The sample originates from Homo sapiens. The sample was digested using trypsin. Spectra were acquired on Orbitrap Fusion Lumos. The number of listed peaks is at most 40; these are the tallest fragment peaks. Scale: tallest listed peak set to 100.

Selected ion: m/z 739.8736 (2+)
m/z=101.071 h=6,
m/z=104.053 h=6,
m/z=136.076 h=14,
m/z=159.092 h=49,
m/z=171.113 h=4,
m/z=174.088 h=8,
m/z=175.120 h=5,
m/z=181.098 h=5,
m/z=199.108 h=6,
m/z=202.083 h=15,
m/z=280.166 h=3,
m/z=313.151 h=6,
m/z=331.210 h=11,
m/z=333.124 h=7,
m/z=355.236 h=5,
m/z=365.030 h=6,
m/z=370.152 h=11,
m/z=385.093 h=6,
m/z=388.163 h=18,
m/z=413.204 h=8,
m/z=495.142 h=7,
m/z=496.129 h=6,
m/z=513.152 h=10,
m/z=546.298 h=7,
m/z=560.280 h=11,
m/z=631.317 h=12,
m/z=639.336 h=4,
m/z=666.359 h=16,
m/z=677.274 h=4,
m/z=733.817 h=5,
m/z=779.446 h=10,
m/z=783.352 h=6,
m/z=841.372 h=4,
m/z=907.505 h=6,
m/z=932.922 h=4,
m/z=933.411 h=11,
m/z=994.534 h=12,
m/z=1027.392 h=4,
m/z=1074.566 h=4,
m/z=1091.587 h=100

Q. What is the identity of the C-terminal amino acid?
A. R, arginine.

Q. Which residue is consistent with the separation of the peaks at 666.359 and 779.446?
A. The spacing of 113.087 matches leucine or isoleucine (L/I), whose residue mass is 113.084.

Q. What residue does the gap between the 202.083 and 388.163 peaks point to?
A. Observed 186.080, residue mass 186.079, matched to tryptophan (W).

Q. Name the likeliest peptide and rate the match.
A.
- NSWPSQISLQYR (99%)

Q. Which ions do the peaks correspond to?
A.
101.071: Imm-Q
136.076: Imm-Y
159.092: Imm-W
174.088: a2
175.120: y1
202.083: b2
313.151: PSQ internal
370.152: b3-18
388.163: b3
546.298: y9^2
639.336: y10^2
666.359: y5
779.446: y6
907.505: y7
994.534: y8
1074.566: y9-17
1091.587: y9

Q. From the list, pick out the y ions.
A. y1, y5, y6, y7, y8, y9 and y10.

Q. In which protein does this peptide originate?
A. Chymotrypsin-like elastase family member 1 (CELA1, Q9UNI1), residues 28 to 39.

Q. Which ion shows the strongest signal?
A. The peak at m/z 1091.587 is the ion y9, which here means the last 9 residues (PSQISLQYR), charge 1+.

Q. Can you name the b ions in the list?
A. b2 and b3.